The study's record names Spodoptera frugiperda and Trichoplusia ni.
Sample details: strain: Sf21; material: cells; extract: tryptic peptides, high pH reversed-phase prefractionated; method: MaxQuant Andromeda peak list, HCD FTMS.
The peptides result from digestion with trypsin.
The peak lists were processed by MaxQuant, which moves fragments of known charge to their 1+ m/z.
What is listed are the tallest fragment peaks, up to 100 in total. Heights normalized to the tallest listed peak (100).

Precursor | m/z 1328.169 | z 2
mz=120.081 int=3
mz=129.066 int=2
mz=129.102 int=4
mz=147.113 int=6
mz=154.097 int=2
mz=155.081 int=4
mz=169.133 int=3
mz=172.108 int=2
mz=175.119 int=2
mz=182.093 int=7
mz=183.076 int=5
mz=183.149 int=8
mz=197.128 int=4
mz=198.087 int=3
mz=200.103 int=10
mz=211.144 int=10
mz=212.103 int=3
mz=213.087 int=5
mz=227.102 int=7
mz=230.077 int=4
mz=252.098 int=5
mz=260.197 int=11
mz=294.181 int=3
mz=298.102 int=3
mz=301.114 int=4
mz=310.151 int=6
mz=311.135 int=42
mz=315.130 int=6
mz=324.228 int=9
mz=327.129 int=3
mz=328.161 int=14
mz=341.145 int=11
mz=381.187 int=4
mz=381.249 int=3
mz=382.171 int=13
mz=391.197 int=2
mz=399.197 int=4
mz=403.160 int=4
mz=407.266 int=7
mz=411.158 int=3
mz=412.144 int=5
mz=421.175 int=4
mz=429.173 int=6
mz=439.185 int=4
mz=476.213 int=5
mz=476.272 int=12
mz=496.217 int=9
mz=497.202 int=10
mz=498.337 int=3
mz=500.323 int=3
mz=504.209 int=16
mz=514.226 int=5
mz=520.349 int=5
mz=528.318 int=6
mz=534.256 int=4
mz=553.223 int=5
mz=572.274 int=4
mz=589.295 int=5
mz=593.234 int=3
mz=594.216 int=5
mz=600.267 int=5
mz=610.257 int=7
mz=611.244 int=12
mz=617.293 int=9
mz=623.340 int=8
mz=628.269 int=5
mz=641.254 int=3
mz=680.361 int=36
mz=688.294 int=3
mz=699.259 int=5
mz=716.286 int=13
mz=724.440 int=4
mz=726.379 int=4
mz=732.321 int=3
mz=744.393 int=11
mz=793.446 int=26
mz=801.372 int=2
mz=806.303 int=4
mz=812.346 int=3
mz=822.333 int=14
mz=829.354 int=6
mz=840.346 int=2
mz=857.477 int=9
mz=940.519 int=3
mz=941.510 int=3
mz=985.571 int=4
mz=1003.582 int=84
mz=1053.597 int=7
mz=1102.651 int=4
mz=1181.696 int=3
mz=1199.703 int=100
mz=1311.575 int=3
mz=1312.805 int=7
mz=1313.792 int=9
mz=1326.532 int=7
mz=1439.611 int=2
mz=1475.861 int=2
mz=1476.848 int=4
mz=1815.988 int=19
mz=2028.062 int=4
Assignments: 147.113 (y1 +K), 260.197 (y2 +I), 476.272 (y4 +SE), 623.340 (y5 +F), 680.361 (y6 +G), 793.446 (y7 +I), 1003.582 (y9 +PI), 1102.651 (y10 +V), 1199.703 (y11 +P), 1475.861 (y13 +YI), 1815.988 (y16 +PEN), 2028.062 (y18 +PD), 200.103 (b2 +QA), 328.161 (b3 +Q), 399.197 (b4 +A), 514.226 (b5 +D), 628.269 (b6 +N), 840.346 (b8 +PD), 129.102 (y1-H2O), 985.571 (y9-H2O), 1181.696 (y11-H2O), 182.093 (b2-H2O), 183.076 (b2-NH3), 310.151 (b3-H2O), 311.135 (b3-NH3), 381.187 (b4-H2O), 382.171 (b4-NH3), 496.217 (b5-H2O), 497.202 (b5-NH3), 610.257 (b6-H2O), 611.244 (b6-NH3), 822.333 (b8-H2O), 1326.532 (b12-NH3), 1439.611 (b13-NH3), 172.108 (a2), 169.133 (int(PV-CO)), 183.149 (int(IP-CO)), 197.128 (int(PV)), 211.144 (int(IP)), 212.103 (int(NP)), 213.087 (int(PD)), 227.102 (int(PE)), 230.077 (int(DN)), 294.181 (int(PVP)), 301.114 (int(ADN)), 315.130 (int(QAD)), 324.228 (int(PII)), 327.129 (int(DNP)), 341.145 (int(PEN)), 381.249 (int(PIIG)), 391.197 (int(NYI)), 407.266 (int(IPVP)), 421.175 (int(GFSE)), 429.173 (int(QADN)), 439.185 (int(PDPE)), 504.209 (int(PENY)), 520.349 (int(PVPII)), 528.318 (int(PIIGF)), 553.223 (int(PDPEN)), 617.293 (int(PENYI)), 716.286 (int(PDPENY)), 120.081 (F immonium)
Call: QAQADNPDPENYIPVPIIGFSEIK (confidence 99%)
Elemental formula: C120H183N29O39 | Calculated mass: 2654.3228 Da | Explained intensity: 81% | Backbone bonds with an ion: 16 of 23 | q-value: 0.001 | Order taken from the database: Q1-A2, P7-D8, P9-N11, Y12-I13, P16-I17, S21-E22